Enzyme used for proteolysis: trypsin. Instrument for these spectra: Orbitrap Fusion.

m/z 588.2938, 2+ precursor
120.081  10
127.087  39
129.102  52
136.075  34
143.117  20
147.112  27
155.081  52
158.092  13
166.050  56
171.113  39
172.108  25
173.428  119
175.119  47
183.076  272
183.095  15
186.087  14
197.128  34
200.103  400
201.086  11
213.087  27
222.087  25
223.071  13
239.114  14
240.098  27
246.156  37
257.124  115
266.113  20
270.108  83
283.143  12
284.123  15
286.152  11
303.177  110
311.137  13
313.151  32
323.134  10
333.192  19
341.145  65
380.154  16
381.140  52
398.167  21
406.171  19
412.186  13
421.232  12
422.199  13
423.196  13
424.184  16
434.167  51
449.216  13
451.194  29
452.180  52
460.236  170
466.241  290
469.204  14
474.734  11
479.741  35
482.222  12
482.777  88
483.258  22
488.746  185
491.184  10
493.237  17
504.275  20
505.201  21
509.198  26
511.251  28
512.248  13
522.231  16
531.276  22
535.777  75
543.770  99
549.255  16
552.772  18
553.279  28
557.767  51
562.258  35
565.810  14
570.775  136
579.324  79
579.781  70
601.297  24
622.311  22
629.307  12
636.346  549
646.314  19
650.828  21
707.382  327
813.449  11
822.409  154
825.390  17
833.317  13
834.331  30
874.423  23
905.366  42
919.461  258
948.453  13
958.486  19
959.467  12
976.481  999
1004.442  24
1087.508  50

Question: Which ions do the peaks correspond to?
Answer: 175.119 (y1 +R), 246.156 (y2 +A), 303.177 (y3 +G), 466.241 (y4 +Y), 579.324 (y5 +I), 636.346 (y6 +G), 707.382 (y7 +A), 822.409 (y8 +D), 919.461 (y9 +P), 460.236 (y9++), 976.481 (y10 +G), 488.746 (y10++), 552.772 (y11++ +Q), 200.103 (b2 +AQ), 257.124 (b3 +G), 469.204 (b5 +PD), 158.092 (y1-NH3), 286.152 (y3-NH3), 449.216 (y4-NH3), 479.741 (y10-H2O++), 1087.508 (y11-NH3), 543.770 (y11-H2O++), 183.076 (b2-NH3), 239.114 (b3-H2O), 240.098 (b3-NH3), 451.194 (b5-H2O), 452.180 (b5-NH3), 522.231 (b6-H2O), 172.108 (a2), 579.781 (parent-NH3++), 127.087 (internal-GP-CO), 143.117 (internal-GI-CO), 155.081 (internal-GP), 171.113 (internal-GI), 186.087 (internal-QG), 213.087 (internal-PD), 270.108 (internal-GPD), 284.123 (internal-PDA), 341.145 (internal-GPDA), 398.167 (internal-QGPD), 136.075 (Y immonium)

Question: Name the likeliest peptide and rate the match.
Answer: {"AQGPDAGIYGAR": 0.99}

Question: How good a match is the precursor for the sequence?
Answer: Against the calculated m/z of 588.2938, the error is 0.0 ppm.

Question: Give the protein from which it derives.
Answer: Nicotinate phosphoribosyltransferase (pncB, C0D3Q3, [Clostridium] asparagiforme), residues 161 to 172.

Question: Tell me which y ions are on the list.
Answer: y1, y2, y3, y4, y5, y6, y7, y8, y9, y10 and y11.